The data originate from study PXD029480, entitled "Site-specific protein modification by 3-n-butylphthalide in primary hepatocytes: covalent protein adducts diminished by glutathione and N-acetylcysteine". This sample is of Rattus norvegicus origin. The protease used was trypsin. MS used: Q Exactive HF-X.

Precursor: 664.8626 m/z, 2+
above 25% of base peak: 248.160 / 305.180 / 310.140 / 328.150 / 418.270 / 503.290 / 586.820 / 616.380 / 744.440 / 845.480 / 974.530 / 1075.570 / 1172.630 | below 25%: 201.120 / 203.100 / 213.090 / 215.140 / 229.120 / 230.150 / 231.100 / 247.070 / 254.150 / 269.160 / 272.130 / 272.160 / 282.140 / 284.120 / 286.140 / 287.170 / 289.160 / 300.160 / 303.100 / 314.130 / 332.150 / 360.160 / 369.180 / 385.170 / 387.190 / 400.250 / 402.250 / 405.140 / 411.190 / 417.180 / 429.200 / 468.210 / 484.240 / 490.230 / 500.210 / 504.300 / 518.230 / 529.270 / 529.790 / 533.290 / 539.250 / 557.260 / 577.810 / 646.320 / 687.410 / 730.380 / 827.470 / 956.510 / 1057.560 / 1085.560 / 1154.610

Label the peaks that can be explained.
[(215.140, "int. LT"), (231.100, "int. TE"), (254.150, "b3"), (272.130, "y2-NH3"), (289.160, "y2"), (310.140, "int. PTE-H2O"), (328.150, "int. PTE"), (402.250, "y3"), (429.200, "int. PTET"), (484.240, "b5"), (503.290, "y4"), (557.260, "int. PTETGA"), (577.810, "y11-H2O++"), (586.820, "y11++"), (616.380, "y5"), (687.410, "y6"), (744.440, "y7"), (827.470, "y8-H2O"), (845.480, "y8"), (956.510, "y9-H2O"), (974.530, "y9"), (1057.560, "y10-H2O"), (1075.570, "y10"), (1154.610, "b12"), (1172.630, "y11")]

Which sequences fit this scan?
GVPTETGALTLNR
Chance of being right: 99%

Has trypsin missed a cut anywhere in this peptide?
There are none.

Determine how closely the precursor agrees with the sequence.
Calculated m/z: 664.8621; error: +0.8 ppm.